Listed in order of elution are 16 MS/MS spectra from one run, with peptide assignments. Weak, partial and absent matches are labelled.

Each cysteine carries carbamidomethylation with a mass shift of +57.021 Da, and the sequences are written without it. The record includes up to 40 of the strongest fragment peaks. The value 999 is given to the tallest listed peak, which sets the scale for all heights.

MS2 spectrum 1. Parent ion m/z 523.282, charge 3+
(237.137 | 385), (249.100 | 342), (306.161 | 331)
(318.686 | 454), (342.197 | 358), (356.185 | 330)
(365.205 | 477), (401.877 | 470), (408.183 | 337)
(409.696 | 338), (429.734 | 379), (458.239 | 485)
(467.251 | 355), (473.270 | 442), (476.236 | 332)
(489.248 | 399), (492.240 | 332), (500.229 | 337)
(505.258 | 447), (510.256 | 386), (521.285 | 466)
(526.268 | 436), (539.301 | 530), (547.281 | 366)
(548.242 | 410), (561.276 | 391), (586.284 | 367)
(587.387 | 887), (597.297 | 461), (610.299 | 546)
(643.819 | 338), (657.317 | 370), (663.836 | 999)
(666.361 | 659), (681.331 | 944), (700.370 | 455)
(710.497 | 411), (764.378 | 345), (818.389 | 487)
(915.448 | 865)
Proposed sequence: IKPLSNPHASNSFR [0.90]
Molecular formula: C69H110N22O20
Calculated monoisotopic mass: 1566.8267 Da
Backbone bonds with an ion: 5 of 13
Residues the ladder does not order: I1-K2, P3-N6, S10-R14
Assigned peaks: 318.686 is b6-NH3++, 409.696 is y7++, 505.258 is y4-H2O, 610.299 is y5, 663.836 is y12++, 681.331 is y6, 818.389 is y7, 915.448 is y8

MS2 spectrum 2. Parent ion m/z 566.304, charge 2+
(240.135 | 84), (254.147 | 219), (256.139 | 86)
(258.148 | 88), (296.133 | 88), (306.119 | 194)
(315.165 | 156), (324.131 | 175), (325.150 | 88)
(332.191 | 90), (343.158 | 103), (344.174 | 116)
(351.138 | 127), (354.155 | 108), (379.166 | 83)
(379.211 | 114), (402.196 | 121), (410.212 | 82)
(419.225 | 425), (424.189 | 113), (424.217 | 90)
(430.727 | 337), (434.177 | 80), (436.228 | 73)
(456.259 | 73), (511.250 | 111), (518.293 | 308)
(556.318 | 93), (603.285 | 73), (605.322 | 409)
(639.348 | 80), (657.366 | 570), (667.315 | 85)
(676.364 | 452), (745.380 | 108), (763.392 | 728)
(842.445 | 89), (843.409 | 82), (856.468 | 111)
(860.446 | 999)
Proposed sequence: ASLPSASVSGQK [0.99]
Molecular formula: C47H82N14O18
Calculated monoisotopic mass: 1130.5932 Da
Backbone bonds with an ion: 7 of 11
Residues the ladder does not order: A1-L3, G10-K12
Assigned peaks: 254.147 is b3-H2O, 315.165 is y3-NH3, 332.191 is y3, 402.196 is y4-NH3, 419.225 is y4, 430.727 is y9++, 518.293 is y5, 605.322 is y6, 676.364 is y7, 745.380 is y8-H2O, 763.392 is y8, 860.446 is y9

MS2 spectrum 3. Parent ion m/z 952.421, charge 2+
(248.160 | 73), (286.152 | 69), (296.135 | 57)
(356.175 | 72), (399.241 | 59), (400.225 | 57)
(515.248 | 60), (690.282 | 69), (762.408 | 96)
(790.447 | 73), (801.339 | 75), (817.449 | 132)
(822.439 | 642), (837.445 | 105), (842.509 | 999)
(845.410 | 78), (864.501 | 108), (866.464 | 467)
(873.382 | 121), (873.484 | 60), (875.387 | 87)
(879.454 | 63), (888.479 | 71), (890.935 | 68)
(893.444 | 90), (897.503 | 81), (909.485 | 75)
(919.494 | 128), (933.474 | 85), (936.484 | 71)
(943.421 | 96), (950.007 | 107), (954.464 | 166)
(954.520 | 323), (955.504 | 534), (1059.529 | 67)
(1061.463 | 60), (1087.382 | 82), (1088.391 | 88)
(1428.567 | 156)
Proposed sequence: ASHGSDDNSSEPMIIDTK [0.90]
Molecular formula: C76H122N22O33S
Calculated monoisotopic mass: 1902.8265 Da
Backbone bonds with an ion: 5 of 17
Residues the ladder does not order: A1-S2, G4-E11, P12-I14, I15-D16, T17-K18
Assigned peaks: 248.160 is y2, 296.135 is b3, 817.449 is y7, 873.382 is y16++, 943.421 is precursor-H2O++, 1087.382 is b11, 1088.391 is b11 iso1, 1428.567 is b14

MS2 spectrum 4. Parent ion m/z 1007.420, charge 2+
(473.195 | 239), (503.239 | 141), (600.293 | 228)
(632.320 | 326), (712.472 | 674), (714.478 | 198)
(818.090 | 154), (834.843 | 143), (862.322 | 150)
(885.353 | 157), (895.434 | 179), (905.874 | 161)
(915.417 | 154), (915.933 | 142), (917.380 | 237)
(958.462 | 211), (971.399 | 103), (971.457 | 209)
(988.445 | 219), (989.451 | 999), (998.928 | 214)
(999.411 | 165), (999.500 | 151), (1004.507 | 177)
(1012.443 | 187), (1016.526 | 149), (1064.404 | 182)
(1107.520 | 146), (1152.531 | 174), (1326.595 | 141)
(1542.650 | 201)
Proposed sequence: KDNDEEMYGNADEQLDK [0.90]
Molecular formula: C81H124N22O36S
Calculated monoisotopic mass: 2012.8269 Da
Backbone bonds with an ion: 4 of 16
Residues the ladder does not order: K1-D4, E5-M7, G9-D12, E13-K17
Assigned peaks: 473.195 is b4, 632.320 is y5, 862.322 is b7, 915.417 is y8-NH3, 971.457 is y9-H2O, 989.451 is y9, 1064.404 is b9-H2O, 1152.531 is y10

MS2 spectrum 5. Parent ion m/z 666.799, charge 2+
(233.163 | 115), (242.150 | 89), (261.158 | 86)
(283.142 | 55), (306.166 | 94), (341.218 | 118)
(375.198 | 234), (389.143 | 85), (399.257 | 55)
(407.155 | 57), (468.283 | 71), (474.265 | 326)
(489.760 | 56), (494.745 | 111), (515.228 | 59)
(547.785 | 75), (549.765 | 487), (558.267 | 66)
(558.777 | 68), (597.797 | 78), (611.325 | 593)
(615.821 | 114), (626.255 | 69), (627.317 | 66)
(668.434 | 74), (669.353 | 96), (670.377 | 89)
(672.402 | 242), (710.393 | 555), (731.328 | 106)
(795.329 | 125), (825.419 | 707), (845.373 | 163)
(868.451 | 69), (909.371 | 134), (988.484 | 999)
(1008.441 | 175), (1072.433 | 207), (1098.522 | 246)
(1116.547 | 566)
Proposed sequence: LFYNTNEEM[Oxidation]R [0.90]
Molecular formula: C57H85N15O20S
Calculated monoisotopic mass: 1331.5816 Da
Backbone bonds with an ion: 3 of 9
Residues the ladder does not order: L1-F2, T5-R10
Assigned peaks: 233.163 is a2, 261.158 is b2, 731.328 is y6-CH4SO, 795.329 is y6, 845.373 is y7-CH4SO, 909.371 is y7, 1008.441 is y8-CH4SO, 1072.433 is y8

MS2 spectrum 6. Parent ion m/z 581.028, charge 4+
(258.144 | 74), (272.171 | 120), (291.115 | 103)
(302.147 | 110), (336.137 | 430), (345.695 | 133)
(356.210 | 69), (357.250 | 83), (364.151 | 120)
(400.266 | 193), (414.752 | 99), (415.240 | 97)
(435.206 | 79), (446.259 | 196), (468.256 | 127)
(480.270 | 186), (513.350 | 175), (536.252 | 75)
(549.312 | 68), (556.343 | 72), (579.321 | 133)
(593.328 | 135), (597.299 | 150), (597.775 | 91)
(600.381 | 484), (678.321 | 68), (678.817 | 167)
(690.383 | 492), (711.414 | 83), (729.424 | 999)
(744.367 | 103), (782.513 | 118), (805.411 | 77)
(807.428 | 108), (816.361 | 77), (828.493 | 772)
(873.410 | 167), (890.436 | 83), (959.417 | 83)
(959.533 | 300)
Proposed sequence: DRPVEFEKEEEQDPFGLEK [0.90]
Molecular formula: C102H153N25O37
Calculated monoisotopic mass: 2320.0859 Da
Backbone bonds with an ion: 8 of 18
Residues the ladder does not order: D1-V4, K8-Q12, G16-K19
Assigned peaks: 258.144 is y2-H2O, 345.695 is y6++, 446.259 is y4, 468.256 is b4, 593.328 is y5, 597.299 is b5, 690.383 is y6, 744.367 is b6, 805.411 is y7, 816.361 is b13++, 873.410 is b7

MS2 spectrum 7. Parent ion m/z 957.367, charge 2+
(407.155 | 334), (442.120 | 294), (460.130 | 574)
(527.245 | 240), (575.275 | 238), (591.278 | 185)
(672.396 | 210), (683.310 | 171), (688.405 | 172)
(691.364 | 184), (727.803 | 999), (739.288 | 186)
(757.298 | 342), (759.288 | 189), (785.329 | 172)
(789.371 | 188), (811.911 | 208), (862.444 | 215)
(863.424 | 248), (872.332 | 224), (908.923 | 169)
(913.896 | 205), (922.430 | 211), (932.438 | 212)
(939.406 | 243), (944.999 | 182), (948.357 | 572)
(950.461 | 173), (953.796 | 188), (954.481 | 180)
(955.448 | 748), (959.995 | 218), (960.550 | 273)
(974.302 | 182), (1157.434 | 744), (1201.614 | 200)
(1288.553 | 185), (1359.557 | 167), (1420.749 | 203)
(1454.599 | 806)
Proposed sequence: NDDDPSLDEDDEEFMK [0.90]
Molecular formula: C77H112N18O37S
Calculated monoisotopic mass: 1912.7156 Da
Backbone bonds with an ion: 5 of 15
Residues the ladder does not order: N1-D3, P5-L7, E9-D11, E12-K16
Assigned peaks: 442.120 is b4-H2O, 460.130 is b4, 683.310 is y5, 727.803 is y12++, 739.288 is b7-H2O, 757.298 is b7, 785.329 is y13++, 872.332 is b8, 948.357 is precursor-H2O++, 1157.434 is y9, 1454.599 is y12

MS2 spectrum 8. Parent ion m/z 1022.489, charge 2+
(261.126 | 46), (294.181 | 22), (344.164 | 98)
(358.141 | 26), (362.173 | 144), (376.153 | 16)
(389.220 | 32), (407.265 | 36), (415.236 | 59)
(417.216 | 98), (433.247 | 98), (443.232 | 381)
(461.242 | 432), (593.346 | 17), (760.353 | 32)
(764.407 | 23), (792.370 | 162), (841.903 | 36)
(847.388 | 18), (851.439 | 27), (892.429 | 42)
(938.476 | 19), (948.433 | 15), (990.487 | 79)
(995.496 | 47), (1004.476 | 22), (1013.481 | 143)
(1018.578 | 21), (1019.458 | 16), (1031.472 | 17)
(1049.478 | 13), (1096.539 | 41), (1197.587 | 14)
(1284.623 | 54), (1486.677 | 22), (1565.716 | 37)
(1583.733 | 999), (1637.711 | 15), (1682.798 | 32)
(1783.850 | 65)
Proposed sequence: LM[Oxidation]TVPSDSTTGSSGNWLFK [0.99]
Molecular formula: C89H138N22O31S
Calculated monoisotopic mass: 2042.9619 Da
Backbone bonds with an ion: 14 of 18
Residues the ladder does not order: L1-M2, S6-D7, G14-N15, F18-K19
Assigned peaks: 261.126 is b2, 294.181 is y2, 344.164 is b3-H2O, 362.173 is b3, 407.265 is y3, 433.247 is a4, 443.232 is b4-H2O, 461.242 is b4, 593.346 is y4, 760.353 is b7, 764.407 is y6, 792.370 is y15++, 841.903 is y16++, 847.388 is b8, 851.439 is y7, 892.429 is y17++, 938.476 is y8, 948.433 is b9, 990.487 is precursor-CH4SO++, 995.496 is y9, 1013.481 is precursor-H2O++, 1031.472 is b10-H2O, 1049.478 is b10, 1096.539 is y10, 1197.587 is y11, 1284.623 is y12, 1486.677 is y14, 1565.716 is y15-H2O, 1583.733 is y15, 1637.711 is b16, 1682.798 is y16, 1783.850 is y17

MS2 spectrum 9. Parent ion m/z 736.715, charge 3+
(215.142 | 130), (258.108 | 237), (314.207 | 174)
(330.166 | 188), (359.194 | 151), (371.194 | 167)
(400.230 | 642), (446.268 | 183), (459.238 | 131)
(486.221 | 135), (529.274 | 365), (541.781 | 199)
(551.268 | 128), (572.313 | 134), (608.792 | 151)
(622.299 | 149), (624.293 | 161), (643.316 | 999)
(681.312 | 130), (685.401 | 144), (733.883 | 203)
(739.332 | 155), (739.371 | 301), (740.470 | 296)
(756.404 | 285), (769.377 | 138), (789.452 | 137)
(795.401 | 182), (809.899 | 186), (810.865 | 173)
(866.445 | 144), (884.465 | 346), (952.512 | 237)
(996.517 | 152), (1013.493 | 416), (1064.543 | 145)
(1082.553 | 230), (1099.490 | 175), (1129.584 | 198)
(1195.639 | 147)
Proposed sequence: KFFGSLDSLSIEQINEPQR [0.90]
Molecular formula: C98H154N26O32
Calculated monoisotopic mass: 2207.1222 Da
Backbone bonds with an ion: 8 of 18
Residues the ladder does not order: K1-D7, S8-S10, P17-R19
Assigned peaks: 258.108 is internal EQ, 314.207 is internal LSI, 330.166 is internal SIE, 371.194 is internal IEQ, 400.230 is y3, 529.274 is y4, 541.781 is b10++, 643.316 is y5, 739.371 is y6-NH3, 756.404 is y6, 795.401 is b7, 866.445 is y7-H2O, 884.465 is y7, 1013.493 is y8, 1064.543 is b10-H2O, 1082.553 is b10, 1195.639 is b11

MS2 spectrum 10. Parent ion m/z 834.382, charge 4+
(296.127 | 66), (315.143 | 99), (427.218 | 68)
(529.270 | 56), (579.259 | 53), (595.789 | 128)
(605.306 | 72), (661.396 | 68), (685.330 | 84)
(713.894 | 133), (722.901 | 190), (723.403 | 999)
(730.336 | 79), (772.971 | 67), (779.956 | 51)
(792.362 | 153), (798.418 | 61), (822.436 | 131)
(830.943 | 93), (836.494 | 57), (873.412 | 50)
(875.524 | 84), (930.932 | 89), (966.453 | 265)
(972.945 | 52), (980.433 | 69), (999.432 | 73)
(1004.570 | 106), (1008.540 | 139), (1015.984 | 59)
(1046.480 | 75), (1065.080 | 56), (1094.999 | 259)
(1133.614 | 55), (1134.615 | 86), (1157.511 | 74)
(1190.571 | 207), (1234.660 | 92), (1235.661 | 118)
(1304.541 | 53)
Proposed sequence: HGITFELDDEM[Oxidation]VADDDDREALQDIVNNTK [0.90]
Molecular formula: C138H216N38O56S
Calculated monoisotopic mass: 3333.4943 Da
Backbone bonds with an ion: 7 of 28
Residues the ladder does not order: H1-E6, D8-E10, D15-K29
Assigned peaks: 579.259 is b10++, 685.330 is b6, 798.418 is b7, 873.412 is y15++, 930.932 is y16++, 966.453 is y17++, 1015.984 is y18++, 1157.511 is b10, 1304.541 is b11

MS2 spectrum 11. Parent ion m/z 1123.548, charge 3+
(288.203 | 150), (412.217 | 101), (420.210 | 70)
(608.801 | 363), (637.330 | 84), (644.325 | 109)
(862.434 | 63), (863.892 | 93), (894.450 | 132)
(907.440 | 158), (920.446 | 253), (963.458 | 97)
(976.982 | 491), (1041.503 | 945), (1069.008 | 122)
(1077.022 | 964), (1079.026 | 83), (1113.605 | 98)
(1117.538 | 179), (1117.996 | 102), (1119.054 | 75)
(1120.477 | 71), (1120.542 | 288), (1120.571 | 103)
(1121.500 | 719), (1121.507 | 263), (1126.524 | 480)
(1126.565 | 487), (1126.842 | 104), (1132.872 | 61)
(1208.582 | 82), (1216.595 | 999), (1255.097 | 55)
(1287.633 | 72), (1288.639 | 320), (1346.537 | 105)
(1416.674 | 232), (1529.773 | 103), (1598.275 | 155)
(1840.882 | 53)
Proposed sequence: NLGYQNQPEHQAFAQLLEAPQEDAQM[Oxidation]IIR [0.90]
Molecular formula: C146H226N42O48S
Calculated monoisotopic mass: 3367.6255 Da
Backbone bonds with an ion: 6 of 28
Residues the ladder does not order: N1-Q15, P20-I27, I28-R29
Assigned peaks: 288.203 is y2, 608.801 is y10++, 644.325 is y11++, 863.892 is b15++, 920.446 is b16++, 976.982 is b17++, 1041.503 is b18++, 1077.022 is b19++, 1117.538 is precursor-H2O+++, 1216.595 is y10, 1287.633 is y11, 1416.674 is y12

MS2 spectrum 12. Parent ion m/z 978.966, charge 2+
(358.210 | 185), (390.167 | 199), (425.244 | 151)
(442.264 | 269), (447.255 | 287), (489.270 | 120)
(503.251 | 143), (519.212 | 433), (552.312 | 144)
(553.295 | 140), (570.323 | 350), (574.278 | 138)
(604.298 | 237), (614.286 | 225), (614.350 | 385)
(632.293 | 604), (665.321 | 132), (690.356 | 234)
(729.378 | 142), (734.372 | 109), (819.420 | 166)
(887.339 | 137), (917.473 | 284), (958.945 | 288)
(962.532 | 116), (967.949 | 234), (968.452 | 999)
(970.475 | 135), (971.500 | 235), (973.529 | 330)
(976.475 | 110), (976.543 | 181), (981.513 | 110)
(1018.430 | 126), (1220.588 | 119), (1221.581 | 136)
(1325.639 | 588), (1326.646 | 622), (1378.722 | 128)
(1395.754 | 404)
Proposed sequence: LM[Oxidation]EEIPTFSEVFQENK [0.90]
Molecular formula: C87H133N19O30S
Calculated monoisotopic mass: 1955.9186 Da
Backbone bonds with an ion: 4 of 15
Residues the ladder does not order: L1-E3, P6-V11, F12-K16
Assigned peaks: 390.167 is b3, 519.212 is b4, 604.298 is a5, 614.286 is b5-H2O, 632.293 is b5, 665.321 is y5, 1325.639 is y11, 1326.646 is y11 iso1

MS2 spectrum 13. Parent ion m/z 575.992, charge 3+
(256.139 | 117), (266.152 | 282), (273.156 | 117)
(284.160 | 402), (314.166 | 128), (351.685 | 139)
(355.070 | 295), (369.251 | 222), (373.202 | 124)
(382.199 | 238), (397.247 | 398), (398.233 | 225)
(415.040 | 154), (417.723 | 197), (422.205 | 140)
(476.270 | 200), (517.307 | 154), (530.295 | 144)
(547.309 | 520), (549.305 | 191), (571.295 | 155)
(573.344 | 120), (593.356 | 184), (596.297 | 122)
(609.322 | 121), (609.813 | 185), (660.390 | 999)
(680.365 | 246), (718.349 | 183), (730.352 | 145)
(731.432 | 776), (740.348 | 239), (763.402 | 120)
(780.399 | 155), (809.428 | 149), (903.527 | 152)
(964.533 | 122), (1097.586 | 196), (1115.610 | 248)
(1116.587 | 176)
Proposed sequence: LTPSVLPDATAIAESLK [0.90]
Molecular formula: C77H132N18O26
Calculated monoisotopic mass: 1724.9560 Da
Backbone bonds with an ion: 6 of 16
Residues the ladder does not order: L1-L6, P7-D8, A9-T10, E14-K17
Assigned peaks: 266.152 is internal PSV-H2O, 284.160 is internal PSV, 397.247 is internal PSVL, 476.270 is y4, 547.309 is y5, 549.305 is y11-H2O++, 593.356 is b6-H2O, 609.322 is internal PSVLPD, 660.390 is y6, 731.432 is y7, 903.527 is y9, 1097.586 is y11-H2O, 1115.610 is y11

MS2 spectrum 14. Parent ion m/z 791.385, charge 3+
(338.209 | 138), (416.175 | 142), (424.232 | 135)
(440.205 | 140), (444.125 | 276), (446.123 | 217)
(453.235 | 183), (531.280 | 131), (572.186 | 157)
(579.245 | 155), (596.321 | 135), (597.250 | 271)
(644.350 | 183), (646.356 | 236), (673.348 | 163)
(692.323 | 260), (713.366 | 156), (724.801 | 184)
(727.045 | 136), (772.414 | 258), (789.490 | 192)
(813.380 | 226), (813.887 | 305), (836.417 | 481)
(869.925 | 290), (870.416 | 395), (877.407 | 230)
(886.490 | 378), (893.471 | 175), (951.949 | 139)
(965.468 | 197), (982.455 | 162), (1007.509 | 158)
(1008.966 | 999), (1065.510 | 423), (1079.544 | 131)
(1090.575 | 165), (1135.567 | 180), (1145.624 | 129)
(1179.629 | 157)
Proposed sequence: ELIDYLEISDEDFKEDLSAK [0.90]
Molecular formula: C105H162N22O40
Calculated monoisotopic mass: 2371.1319 Da
Backbone bonds with an ion: 5 of 19
Residues the ladder does not order: E1-L2, D4-Y5, E7-I8, S9-K20
Assigned peaks: 338.209 is b3-H2O, 453.235 is b4-H2O, 692.323 is y12++, 772.414 is y7-H2O, 813.380 is y14++, 813.887 is y14++ iso1, 869.925 is y15++, 1008.966 is y17++, 1065.510 is y18++

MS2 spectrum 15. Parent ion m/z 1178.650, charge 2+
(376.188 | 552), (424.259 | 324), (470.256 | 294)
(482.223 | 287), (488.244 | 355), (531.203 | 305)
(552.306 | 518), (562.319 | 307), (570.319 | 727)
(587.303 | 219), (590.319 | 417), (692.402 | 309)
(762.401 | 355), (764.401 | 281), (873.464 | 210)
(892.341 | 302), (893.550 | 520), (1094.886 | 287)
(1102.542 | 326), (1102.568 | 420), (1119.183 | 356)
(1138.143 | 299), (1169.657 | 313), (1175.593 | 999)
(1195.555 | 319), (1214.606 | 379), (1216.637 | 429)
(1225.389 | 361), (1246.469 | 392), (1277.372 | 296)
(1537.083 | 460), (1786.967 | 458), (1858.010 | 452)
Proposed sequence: LQSVAAPLLSSLDSLVEAQTVSK [0.60]; or something unlisted [0.40]
Assigned peaks: 552.306 is b6-H2O, 562.319 is y5, 570.319 is b6, 762.401 is y7, 893.550 is b9, 1169.657 is precursor-H2O++, 1786.967 is y17, 1858.010 is y18

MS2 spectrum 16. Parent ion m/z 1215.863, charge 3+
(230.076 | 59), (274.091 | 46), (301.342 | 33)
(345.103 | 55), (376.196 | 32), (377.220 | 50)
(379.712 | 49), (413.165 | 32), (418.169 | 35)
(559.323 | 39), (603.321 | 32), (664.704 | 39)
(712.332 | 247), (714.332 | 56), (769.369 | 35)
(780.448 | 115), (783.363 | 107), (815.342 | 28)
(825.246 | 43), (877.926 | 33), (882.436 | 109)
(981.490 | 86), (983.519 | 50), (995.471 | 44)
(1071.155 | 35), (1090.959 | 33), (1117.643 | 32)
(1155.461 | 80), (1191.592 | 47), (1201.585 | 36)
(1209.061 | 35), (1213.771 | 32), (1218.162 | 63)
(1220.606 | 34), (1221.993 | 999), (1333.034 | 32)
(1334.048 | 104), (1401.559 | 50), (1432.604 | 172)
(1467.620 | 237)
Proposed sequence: EVDPSTGEAEDDGVEDEYQLEDLEVVAGDYMVK [0.60]; or something unlisted [0.40]
Assigned peaks: 377.220 is y3, 712.332 is y6, 783.363 is y7, 815.342 is b8, 882.436 is y8, 1401.559 is b14

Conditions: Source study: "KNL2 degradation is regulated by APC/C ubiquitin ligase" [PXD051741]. Sample origin: Arabidopsis thaliana. Recorded for this sample: extract: IgG bead affinity purification, in-gel tryptic digest. Enzymatic digestion was performed using trypsin. Instrument of acquisition: maXis.